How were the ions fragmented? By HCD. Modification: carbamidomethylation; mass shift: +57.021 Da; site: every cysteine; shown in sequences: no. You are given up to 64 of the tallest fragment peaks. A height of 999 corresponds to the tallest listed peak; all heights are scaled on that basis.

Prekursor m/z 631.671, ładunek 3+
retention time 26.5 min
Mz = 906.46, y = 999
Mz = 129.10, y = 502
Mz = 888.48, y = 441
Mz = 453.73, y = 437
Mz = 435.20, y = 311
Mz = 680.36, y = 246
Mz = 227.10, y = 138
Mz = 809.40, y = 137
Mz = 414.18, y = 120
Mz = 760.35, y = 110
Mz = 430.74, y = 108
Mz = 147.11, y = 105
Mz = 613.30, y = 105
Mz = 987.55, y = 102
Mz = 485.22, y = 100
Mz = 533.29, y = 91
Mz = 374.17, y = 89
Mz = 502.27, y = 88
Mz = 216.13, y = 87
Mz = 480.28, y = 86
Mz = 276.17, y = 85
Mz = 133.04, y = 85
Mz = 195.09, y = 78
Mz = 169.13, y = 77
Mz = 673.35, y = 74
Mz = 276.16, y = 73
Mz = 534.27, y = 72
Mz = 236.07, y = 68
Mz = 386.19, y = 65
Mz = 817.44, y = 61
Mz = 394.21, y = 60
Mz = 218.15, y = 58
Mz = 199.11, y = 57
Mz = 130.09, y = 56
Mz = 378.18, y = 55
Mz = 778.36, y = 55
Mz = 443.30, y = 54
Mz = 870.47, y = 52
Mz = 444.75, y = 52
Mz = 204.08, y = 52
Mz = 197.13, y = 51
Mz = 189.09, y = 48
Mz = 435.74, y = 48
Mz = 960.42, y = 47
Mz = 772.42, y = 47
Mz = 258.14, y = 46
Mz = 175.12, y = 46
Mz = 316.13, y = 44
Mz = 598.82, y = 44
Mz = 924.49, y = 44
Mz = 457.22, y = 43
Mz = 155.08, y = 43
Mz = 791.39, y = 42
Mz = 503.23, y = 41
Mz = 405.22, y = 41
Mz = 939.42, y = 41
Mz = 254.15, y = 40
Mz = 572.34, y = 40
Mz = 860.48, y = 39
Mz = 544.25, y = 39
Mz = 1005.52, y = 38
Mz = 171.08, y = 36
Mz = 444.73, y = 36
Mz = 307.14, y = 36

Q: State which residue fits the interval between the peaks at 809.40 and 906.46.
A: It works out to 97.06, which fits proline (P) (residue mass 97.05).

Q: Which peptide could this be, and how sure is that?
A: SKKVESTGAVPEFKEEK, probability 99%

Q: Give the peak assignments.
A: {"129.10": "y1-H2O+", "130.09": "y1-NH3+", "147.11": "y1+", "169.13": "VP-CO internal", "171.08": "ST-H2O internal", "189.09": "ST internal", "197.13": "VP internal", "199.11": "b2-NH3+", "216.13": "b2+", "227.10": "PE internal", "258.14": "y2-H2O+", "276.16": "y2+", "276.17": "FK internal", "374.17": "PEF internal", "435.74": "b9-H2O++", "443.30": "b4+", "444.73": "y7-H2O++", "453.73": "y7++", "502.27": "PEFK internal", "533.29": "y4+", "572.34": "b5+", "598.82": "b12-NH3++", "680.36": "y5+", "760.35": "PEFKEE internal", "791.39": "y6-H2O+", "809.40": "y6+", "817.44": "b8+", "860.48": "a9+", "870.47": "b9-H2O+", "888.48": "b9+", "906.46": "y7+", "987.55": "b10+", "1005.52": "y8+"}